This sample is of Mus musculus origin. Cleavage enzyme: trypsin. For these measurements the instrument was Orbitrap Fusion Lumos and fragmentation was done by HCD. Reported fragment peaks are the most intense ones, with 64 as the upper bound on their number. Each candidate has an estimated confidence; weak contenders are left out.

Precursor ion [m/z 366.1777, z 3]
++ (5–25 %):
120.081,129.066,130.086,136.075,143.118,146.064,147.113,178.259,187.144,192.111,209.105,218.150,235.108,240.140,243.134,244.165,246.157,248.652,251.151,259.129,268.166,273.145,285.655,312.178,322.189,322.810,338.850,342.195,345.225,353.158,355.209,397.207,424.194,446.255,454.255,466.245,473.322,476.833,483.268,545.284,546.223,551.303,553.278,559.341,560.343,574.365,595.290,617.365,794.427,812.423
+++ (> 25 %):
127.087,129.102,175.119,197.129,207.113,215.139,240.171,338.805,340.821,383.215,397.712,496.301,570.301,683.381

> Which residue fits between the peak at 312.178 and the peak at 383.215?
The residue mass of alanine (A) is 71.037, which matches the gap of 71.037.

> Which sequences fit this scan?
[+42.0106]-MEKDPAAHR
Reliability: 99%

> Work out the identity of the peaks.
175.119 -> y1, 312.178 -> y2, 383.215 -> y3, 192.111 -> y3++, 454.255 -> y4, 551.303 -> y5, 794.427 -> y7, 546.223 -> b4, 146.064 -> a1

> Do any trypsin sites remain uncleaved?
Yes, 1: after K3.